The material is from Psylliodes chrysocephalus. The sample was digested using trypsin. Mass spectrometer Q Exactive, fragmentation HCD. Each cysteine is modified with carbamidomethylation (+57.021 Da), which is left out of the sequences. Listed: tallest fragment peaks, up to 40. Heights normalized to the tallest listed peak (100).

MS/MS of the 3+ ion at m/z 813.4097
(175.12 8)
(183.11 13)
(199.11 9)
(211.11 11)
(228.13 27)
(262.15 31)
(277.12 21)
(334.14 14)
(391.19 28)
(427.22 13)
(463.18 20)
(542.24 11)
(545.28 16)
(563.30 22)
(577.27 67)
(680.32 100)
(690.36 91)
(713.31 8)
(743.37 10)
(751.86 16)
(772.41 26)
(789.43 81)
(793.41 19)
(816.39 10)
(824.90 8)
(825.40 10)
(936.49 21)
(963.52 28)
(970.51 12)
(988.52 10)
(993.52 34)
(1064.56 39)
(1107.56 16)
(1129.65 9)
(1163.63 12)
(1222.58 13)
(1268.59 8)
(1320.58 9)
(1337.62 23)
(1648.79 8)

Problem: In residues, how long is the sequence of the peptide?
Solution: Number of residues: 21.

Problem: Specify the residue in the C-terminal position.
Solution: Arginine, i.e. R.

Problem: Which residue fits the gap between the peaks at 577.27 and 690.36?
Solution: The difference is 113.09, which corresponds to leucine or isoleucine (L/I), residue mass 113.08.

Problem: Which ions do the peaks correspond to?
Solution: 175.12 is y1 | 262.15 is y2 | 391.19 is y3 | 577.27 is y4 | 690.36 is y5 | 789.43 is y6 | 936.49 is y7 | 993.52 is y8 | 1107.56 is y9 | 1222.58 is y10 | 1337.62 is y11 | 1648.79 is y14 | 824.90 is y14++ | 228.13 is b2 | 988.52 is b9 | 751.86 is b14++ | 825.40 is b15++ | 1320.58 is y11-NH3 | 211.11 is b2-NH3 | 772.41 is b7-H2O | 970.51 is b9-H2O | 816.39 is b15-H2O++ | 199.11 is internal PT | 427.22 is internal PTID | 563.30 is internal PQHTV

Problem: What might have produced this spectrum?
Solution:
* LNPQHTVPTIDDNGFVLWESR	99%

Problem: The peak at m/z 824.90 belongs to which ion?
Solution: The signal at m/z 824.90 corresponds to y14++, namely the last 14 residues (PTIDDNGFVLWESR), charge 2+.

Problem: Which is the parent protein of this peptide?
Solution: GST N-terminal domain-containing protein (PSYICH_LOCUS7967, A0A9P0CZ38), residues 49 to 69.